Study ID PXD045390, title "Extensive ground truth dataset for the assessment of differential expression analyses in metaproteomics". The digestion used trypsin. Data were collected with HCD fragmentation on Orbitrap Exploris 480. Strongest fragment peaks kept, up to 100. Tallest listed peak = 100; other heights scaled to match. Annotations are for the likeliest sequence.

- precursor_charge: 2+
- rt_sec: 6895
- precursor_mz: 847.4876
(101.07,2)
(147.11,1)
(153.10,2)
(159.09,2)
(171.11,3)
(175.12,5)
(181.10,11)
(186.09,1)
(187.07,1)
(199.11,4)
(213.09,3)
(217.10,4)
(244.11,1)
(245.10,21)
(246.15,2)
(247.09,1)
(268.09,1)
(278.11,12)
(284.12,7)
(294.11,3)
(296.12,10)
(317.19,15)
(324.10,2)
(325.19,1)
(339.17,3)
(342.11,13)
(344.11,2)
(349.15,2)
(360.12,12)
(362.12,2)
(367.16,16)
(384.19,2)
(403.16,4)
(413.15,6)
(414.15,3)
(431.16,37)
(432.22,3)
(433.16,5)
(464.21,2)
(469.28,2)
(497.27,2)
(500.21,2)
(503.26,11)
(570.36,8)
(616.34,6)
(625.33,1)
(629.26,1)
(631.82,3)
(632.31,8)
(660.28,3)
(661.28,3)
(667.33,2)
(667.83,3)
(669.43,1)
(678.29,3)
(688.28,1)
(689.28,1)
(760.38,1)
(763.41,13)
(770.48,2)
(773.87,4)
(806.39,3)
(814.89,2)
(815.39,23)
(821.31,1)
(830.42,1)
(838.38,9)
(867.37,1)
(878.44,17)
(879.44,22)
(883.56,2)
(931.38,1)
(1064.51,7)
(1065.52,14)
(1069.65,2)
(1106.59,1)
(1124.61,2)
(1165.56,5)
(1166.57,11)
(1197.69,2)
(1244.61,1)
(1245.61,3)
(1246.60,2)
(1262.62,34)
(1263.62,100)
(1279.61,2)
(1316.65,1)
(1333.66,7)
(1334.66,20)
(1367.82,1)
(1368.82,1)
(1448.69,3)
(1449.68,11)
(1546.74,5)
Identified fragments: 147.11 -> y1, 570.36 -> y5, 669.43 -> y6, 770.48 -> y7, 883.56 -> y8, 1069.65 -> y9, 1197.69 -> y10, 1367.82 -> y12, 199.11 -> b2, 384.19 -> b4, 497.27 -> b5, 625.33 -> b6, 1124.61 -> b10, 181.10 -> b2-18, 367.16 -> b4-17, 1106.59 -> b10-18, 171.11 -> a2, 469.28 -> a5, 101.07 -> Q immonium, 159.09 -> W immonium, 1368.82 -> y12 iso1
Proposed sequence: TPQGIQWLTVPVQVK
Estimated probability: 0.90
Calculated mass: 1692.9563 Da
Precursor error: +2.6 ppm
Explained intensity: 11%
Backbone bonds with an ion: 10 of 14
Observed mass: 1692.961 Da
Apparently also in the isolation window: M[Oxidation]PDAPTWDFIADAAR (2+, m/z 846.89): 175.12 -> y1, 245.10 -> b2, 246.15 -> y2, 317.19 -> y3, 360.12 -> b3, 431.16 -> b4, 432.22 -> y4, 503.26 -> y5, 616.34 -> y6, 629.26 -> b6, 763.41 -> y7, 878.44 -> y8, 1064.51 -> y9, 1165.56 -> y10, 1262.62 -> y11, 1333.66 -> y12, 1448.69 -> y13